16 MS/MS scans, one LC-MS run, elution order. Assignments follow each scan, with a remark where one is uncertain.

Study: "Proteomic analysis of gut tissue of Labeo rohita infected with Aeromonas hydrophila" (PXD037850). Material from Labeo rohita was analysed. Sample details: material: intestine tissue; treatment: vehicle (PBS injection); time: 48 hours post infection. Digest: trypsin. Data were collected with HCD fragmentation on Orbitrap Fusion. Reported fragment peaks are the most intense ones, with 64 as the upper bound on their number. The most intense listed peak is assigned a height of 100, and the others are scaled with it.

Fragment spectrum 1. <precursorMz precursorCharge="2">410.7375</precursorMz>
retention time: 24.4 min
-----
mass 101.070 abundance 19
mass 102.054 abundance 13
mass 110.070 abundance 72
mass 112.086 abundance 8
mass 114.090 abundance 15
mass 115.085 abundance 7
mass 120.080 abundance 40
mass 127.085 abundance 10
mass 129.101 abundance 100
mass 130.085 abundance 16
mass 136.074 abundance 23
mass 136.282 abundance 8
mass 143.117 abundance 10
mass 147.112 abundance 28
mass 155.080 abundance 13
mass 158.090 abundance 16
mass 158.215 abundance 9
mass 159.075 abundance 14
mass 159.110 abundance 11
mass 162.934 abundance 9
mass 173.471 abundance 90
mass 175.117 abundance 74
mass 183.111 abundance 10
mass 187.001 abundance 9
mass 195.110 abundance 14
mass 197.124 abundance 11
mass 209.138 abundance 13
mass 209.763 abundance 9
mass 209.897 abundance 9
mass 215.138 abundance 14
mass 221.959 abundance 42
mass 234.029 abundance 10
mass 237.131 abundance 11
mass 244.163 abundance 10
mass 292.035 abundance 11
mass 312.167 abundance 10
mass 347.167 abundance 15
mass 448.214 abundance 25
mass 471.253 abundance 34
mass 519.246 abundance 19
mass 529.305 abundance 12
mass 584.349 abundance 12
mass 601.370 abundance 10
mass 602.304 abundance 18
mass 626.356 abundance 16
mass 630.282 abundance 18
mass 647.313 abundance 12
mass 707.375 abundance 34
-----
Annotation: nothing assigned
Proposed sequence: no confident match

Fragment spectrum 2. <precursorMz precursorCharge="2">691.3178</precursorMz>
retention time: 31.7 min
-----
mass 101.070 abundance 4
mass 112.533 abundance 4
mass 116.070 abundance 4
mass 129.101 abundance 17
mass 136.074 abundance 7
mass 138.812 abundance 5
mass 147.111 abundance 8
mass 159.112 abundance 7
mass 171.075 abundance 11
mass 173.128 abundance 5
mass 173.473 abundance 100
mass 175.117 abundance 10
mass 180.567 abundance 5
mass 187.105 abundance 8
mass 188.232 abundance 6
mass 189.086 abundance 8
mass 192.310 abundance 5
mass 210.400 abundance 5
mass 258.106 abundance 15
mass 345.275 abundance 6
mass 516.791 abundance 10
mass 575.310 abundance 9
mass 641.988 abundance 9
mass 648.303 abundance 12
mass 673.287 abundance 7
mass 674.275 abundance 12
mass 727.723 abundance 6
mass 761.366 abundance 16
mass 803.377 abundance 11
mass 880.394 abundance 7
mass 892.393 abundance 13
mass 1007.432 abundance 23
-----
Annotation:
* 147.111 = y_1
* 575.310 = y_6
* 761.366 = y_8
* 892.393 = y_9
* 1007.432 = y_10
* 189.086 = b_2
* 129.101 = y_1-H2O
* 171.075 = b_2-H2O
* 258.106 = b_3-H2O
* 101.070 = imm(Q)
Proposed sequence: STSVDMGEGTAAQK
Probability correct: 90%
Modifications: none
Elemental formula: C54H92N16O24S

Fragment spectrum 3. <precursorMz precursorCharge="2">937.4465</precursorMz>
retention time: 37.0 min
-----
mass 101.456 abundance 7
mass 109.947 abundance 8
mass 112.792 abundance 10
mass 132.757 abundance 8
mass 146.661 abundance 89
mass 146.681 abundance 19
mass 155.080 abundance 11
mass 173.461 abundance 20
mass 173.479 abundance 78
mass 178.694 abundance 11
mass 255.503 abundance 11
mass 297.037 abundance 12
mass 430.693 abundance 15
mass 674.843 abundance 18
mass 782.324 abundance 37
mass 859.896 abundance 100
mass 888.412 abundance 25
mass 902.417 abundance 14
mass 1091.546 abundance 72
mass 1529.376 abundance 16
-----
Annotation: nothing assigned
Proposed sequence: not identified

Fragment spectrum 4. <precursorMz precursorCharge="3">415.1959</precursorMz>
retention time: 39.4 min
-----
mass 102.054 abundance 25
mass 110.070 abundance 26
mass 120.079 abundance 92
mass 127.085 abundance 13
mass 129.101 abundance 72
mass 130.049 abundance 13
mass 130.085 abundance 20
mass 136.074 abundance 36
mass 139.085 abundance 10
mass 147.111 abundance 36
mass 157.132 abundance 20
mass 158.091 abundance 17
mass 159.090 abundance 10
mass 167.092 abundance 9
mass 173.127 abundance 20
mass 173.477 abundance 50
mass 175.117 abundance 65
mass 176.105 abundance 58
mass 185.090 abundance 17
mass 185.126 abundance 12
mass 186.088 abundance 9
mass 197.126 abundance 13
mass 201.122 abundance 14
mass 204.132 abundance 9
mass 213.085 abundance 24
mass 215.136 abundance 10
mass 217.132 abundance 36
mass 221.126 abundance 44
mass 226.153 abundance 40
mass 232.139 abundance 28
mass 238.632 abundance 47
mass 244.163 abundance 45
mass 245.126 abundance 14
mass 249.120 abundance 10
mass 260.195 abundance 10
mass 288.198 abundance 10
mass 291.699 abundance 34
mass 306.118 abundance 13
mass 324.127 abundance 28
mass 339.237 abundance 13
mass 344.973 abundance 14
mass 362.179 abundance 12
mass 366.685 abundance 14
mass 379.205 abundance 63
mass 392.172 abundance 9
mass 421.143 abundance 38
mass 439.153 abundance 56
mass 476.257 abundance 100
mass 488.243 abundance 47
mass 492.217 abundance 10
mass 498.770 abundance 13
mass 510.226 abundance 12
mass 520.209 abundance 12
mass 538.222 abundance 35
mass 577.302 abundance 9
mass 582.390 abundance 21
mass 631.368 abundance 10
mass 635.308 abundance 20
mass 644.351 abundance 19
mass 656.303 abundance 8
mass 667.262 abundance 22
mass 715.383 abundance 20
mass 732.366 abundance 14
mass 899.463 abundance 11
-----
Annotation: nothing assigned
Proposed sequence: unknown

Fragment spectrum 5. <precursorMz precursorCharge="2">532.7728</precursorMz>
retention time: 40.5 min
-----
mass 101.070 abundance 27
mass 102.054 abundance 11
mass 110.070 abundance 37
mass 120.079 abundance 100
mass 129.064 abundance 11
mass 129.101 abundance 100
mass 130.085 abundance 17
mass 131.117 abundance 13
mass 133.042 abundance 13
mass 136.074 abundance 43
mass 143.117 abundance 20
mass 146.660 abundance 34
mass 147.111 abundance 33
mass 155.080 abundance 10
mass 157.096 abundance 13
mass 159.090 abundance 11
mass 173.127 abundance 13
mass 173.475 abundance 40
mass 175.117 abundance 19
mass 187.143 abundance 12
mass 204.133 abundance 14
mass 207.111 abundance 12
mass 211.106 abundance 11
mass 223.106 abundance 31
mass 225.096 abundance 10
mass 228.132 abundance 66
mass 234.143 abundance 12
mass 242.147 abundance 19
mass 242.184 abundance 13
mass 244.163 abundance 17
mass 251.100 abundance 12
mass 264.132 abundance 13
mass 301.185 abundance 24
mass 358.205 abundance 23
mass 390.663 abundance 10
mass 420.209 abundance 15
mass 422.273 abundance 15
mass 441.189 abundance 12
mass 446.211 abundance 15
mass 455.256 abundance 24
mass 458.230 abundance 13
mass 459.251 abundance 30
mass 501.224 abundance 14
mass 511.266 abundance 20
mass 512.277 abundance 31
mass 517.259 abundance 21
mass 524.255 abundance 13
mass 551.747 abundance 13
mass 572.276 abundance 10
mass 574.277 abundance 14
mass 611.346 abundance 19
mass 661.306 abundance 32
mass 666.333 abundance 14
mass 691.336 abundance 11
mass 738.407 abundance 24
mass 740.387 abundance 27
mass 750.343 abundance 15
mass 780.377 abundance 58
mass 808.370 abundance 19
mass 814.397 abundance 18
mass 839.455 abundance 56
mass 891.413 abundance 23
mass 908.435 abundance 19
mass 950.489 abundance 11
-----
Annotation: nothing assigned
Proposed sequence: no confident match

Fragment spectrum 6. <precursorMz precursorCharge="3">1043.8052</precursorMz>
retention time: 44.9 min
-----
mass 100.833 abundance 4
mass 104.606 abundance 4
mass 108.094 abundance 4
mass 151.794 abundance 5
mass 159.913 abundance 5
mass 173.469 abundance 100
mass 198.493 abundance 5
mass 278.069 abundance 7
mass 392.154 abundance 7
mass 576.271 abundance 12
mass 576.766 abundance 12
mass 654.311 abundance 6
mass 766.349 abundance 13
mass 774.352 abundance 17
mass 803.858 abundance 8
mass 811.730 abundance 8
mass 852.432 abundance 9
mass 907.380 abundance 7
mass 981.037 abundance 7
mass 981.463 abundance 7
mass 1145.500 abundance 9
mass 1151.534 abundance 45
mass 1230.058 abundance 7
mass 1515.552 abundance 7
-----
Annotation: nothing assigned
Proposed sequence: none found

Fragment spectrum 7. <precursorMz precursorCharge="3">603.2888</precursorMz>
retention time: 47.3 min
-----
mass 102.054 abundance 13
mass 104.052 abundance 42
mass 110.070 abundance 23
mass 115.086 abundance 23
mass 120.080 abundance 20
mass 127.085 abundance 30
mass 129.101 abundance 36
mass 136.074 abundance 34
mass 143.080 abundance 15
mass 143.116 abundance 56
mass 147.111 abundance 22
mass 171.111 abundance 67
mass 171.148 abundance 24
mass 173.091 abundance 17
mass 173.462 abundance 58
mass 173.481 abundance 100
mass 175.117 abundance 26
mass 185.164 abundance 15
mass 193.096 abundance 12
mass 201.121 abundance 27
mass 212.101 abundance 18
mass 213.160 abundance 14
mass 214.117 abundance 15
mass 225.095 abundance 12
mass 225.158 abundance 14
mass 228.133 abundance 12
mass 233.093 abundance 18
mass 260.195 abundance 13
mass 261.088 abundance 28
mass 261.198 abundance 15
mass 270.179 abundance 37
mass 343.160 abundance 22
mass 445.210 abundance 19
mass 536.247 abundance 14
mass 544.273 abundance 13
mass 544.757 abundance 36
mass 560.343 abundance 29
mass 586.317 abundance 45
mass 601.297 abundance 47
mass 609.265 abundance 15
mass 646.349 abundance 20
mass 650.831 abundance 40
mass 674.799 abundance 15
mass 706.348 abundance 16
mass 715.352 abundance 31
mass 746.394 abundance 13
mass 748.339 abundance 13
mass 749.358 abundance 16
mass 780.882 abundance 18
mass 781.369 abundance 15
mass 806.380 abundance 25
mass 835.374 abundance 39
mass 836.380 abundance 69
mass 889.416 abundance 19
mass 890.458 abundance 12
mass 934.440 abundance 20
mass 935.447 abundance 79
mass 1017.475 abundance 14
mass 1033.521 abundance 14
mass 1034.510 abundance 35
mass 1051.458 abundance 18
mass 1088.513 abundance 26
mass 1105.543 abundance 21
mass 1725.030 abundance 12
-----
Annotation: nothing assigned
Proposed sequence: unassigned

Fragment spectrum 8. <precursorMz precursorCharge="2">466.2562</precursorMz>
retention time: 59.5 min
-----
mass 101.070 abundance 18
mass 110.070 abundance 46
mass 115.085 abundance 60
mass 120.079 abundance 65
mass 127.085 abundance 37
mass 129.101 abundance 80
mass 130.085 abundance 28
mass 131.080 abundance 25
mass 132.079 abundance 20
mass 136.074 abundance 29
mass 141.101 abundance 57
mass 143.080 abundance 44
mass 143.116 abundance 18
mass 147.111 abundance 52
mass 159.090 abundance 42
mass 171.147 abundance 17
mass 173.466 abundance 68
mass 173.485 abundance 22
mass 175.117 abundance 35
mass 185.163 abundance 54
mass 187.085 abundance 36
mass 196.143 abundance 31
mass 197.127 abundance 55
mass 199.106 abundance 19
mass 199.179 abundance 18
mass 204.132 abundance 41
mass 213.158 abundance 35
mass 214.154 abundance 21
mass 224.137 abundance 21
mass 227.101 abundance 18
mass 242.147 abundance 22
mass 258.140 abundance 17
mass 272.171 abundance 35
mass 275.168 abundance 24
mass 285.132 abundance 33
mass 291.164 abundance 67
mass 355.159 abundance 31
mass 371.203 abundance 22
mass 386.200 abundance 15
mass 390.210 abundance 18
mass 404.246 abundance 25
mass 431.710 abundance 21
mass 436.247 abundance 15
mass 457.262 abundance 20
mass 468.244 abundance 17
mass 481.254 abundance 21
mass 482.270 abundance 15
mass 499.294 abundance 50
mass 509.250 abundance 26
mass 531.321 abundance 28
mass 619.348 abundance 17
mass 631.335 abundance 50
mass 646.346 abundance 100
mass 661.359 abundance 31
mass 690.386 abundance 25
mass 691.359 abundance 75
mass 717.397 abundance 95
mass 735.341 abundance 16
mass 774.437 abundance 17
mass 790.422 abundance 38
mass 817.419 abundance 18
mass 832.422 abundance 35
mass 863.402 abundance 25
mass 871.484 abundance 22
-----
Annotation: nothing assigned
Proposed sequence: unknown

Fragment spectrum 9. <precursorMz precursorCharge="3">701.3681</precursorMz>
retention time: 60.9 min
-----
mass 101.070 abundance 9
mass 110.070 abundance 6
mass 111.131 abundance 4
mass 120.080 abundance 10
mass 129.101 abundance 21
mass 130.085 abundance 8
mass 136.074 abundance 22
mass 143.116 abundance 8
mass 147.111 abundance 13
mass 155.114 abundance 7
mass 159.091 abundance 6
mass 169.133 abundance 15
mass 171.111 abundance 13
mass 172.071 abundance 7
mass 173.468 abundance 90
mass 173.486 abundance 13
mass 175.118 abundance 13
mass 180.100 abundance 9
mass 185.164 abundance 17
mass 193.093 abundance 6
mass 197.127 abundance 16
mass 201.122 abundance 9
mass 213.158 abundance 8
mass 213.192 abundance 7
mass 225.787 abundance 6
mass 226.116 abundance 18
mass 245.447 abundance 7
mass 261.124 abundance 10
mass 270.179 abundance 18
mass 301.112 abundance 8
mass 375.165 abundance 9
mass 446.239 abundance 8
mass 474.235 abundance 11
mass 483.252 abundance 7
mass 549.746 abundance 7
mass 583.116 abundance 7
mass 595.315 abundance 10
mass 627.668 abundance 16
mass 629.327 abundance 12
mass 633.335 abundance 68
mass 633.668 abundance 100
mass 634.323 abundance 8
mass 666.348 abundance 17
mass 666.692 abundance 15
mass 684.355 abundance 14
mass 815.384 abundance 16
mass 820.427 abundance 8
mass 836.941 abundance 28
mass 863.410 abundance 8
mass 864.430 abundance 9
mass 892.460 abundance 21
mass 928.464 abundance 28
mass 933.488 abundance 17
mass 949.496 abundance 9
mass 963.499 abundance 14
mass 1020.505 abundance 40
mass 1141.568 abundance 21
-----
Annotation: nothing assigned
Proposed sequence: no peptide assigned

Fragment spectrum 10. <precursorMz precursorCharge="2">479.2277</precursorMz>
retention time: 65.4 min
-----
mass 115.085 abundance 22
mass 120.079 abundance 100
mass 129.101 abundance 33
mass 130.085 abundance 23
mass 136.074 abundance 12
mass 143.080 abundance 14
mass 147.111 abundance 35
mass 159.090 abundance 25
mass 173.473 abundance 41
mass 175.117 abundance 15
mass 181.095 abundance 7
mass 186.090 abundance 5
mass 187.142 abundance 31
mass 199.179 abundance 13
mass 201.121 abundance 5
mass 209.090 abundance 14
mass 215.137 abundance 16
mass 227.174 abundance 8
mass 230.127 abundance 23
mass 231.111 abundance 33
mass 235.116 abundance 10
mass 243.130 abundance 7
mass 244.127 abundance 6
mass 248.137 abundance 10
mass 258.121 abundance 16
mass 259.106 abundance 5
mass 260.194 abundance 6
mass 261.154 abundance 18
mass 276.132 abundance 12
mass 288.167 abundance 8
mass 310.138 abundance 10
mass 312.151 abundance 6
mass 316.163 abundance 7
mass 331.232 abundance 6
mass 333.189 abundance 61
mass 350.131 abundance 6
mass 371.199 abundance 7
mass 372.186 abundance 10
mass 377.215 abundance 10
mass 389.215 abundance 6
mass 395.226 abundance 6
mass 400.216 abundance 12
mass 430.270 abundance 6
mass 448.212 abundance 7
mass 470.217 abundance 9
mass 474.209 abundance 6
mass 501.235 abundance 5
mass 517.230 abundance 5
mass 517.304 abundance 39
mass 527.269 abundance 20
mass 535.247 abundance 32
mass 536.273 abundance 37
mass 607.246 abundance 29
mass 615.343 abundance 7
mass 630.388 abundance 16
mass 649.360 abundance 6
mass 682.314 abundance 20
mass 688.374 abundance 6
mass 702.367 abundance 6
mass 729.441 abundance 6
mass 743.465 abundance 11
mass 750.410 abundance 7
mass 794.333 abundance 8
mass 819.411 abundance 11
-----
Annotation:
* 147.111 = y_1
* 333.189 = y_2
* 448.212 = y_3
* 535.247 = y_4
* 682.314 = y_5
* 276.132 = b_2
* 129.101 = y_1-H2O
* 130.085 = y_1-NH3
* 316.163 = y_2-NH3
* 258.121 = b_2-H2O
* 259.106 = b_2-NH3
* 607.246 = b_5-H2O
* 248.137 = a_2
* 470.217 = precursor-H2O^2
* 350.131 = int FSD
* 120.079 = imm(F)
* 159.090 = imm(W)
Proposed sequence: QFFSDWK
Probability correct: 90%
Modifications: none
Elemental formula: C47H60N10O12

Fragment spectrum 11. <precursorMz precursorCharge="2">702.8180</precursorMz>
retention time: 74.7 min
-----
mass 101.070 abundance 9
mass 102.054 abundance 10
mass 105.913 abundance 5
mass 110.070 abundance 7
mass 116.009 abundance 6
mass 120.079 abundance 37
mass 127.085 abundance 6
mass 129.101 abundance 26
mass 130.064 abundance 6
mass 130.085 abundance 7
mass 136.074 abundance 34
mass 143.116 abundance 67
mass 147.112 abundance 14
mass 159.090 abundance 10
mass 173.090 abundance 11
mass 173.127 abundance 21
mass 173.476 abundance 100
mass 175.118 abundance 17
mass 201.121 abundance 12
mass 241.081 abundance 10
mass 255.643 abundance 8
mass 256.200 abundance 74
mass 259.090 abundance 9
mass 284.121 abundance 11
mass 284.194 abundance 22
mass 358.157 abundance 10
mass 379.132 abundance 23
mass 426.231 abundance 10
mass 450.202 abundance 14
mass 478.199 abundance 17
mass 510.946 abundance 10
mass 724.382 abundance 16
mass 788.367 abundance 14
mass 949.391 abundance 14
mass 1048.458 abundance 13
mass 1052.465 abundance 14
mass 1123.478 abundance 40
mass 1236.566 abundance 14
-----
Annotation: nothing assigned
Proposed sequence: no reliable match

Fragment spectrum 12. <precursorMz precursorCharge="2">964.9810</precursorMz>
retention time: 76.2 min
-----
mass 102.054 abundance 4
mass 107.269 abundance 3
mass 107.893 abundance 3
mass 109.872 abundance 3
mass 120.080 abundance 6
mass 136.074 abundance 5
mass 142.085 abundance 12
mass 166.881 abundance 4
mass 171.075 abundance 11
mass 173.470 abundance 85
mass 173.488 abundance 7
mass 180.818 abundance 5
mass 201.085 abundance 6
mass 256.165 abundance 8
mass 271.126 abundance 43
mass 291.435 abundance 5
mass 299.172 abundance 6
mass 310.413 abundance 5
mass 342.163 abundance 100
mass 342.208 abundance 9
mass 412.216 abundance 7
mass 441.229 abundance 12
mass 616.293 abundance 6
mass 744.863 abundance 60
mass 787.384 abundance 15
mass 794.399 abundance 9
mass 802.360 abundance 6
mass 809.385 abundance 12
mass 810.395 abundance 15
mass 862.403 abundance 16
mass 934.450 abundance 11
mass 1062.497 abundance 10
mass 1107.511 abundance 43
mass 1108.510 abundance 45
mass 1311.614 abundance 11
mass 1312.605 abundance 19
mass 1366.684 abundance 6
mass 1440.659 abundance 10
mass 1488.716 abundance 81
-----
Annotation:
* 787.384 = y_6
* 934.450 = y_7
* 1062.497 = y_8
* 1488.716 = y_12
* 744.863 = y_12^2
* 794.399 = y_13^2
* 142.085 = b_1
* 271.126 = b_2
* 342.163 = b_3
* 441.229 = b_4
* 201.085 = int EA
* 102.054 = imm(E)
* 120.080 = imm(F)
Proposed sequence: (ac)-VEAVPESIQFPKEEER
Probability correct: 85%
Modifications: acetylation on the N-terminus
Elemental formula: C85H133N21O30
From protein: isoleucine--tRNA ligase (ROHU_016585, A0A498NJ41)

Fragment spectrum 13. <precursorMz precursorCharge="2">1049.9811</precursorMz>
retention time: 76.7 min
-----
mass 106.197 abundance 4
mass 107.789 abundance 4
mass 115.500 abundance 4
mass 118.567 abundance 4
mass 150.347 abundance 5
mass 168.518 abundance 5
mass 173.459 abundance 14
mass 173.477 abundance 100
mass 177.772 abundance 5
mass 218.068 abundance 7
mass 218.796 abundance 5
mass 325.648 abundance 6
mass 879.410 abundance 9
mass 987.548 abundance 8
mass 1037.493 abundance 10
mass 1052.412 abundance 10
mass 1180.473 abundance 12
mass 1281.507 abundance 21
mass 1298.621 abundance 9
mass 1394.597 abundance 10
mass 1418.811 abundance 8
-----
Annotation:
* 1052.412 = y_9
* 1180.473 = y_10
* 1281.507 = y_11
* 1394.597 = y_12
Proposed sequence: GALMANFLTQGEVC(cam)C(cam)NGTR
Probability correct: 60%

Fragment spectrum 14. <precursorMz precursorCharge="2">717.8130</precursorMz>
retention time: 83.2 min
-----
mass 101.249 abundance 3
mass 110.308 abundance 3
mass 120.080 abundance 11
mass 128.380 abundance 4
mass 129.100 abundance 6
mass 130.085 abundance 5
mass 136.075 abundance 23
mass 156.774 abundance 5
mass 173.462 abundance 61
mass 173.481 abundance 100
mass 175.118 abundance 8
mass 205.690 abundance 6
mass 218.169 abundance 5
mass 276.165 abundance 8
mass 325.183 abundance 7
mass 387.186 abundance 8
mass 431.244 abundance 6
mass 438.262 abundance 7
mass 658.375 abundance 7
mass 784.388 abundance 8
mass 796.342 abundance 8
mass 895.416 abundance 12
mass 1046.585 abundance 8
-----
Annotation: nothing assigned
Proposed sequence: unidentified

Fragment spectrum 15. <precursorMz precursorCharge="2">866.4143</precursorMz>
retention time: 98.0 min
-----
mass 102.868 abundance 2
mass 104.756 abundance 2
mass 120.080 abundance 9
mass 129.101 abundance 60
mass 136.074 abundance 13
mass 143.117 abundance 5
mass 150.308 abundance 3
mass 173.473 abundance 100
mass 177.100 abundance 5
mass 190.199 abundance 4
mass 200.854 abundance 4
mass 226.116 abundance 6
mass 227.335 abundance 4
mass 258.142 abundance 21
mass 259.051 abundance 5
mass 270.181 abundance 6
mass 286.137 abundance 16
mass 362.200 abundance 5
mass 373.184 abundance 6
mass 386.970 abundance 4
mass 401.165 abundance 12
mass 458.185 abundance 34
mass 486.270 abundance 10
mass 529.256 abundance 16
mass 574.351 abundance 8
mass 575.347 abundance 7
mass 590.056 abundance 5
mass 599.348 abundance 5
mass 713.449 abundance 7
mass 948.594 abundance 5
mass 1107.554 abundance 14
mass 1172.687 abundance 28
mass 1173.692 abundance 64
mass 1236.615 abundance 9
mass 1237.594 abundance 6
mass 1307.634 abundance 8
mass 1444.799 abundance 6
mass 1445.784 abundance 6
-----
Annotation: nothing assigned
Proposed sequence: not identified

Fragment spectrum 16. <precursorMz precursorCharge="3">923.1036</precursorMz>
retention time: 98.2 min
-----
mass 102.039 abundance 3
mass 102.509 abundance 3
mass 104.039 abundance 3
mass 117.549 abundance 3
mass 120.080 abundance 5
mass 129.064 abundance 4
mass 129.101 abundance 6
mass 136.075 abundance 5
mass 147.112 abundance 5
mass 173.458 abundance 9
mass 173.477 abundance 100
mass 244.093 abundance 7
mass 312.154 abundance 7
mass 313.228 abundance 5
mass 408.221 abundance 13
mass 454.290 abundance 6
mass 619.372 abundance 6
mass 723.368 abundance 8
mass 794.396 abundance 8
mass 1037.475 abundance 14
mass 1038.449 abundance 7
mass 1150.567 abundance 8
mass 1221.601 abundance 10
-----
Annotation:
* 147.112 = y_1
* 408.221 = y_3
* 723.368 = y_6
* 794.396 = y_7
* 1037.475 = y_9
* 1150.567 = y_10
* 1221.601 = y_11
* 129.101 = y_1-H2O
* 312.154 = b_3-H2O
* 120.080 = imm(F)
Proposed sequence: ETVLGIAC(cam)QMADQEALDQASDIFNK
Probability correct: 90%
Modifications: carbamidomethylation on C8
Elemental formula: C116H187N31O43S2